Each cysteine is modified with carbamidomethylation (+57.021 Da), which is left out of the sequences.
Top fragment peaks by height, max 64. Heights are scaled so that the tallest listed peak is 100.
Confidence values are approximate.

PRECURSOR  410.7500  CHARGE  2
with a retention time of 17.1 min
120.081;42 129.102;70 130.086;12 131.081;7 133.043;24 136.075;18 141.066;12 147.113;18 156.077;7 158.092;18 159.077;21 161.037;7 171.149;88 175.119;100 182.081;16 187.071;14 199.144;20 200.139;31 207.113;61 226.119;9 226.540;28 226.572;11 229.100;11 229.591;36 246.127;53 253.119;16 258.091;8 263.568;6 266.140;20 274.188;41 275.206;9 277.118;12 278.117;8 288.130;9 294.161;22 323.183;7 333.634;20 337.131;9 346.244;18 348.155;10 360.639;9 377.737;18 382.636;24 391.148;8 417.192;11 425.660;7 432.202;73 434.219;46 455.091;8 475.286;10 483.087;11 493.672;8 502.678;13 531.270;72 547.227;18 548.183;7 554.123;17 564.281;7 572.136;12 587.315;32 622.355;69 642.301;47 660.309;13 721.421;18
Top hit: VVFEAKK [0.65] or VVEFKAK [0.25]
Measured neutral mass: 819.485 Da
What each peak is under the best match: 120.081 immonium F, 129.102 y1-H2O, 130.086 y1-NH3, 147.113 y1, 171.149 a2, 199.144 b2, 275.206 y2, 346.244 y3, 348.155 internal FEA, 475.286 y4, 622.355 y5, 721.421 y6

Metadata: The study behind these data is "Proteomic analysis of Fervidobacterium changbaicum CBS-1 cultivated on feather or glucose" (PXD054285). The biological material was derived from Fervidobacterium changbaicum. Peptides were produced with trypsin as the protease. The data come from Orbitrap Exploris 480.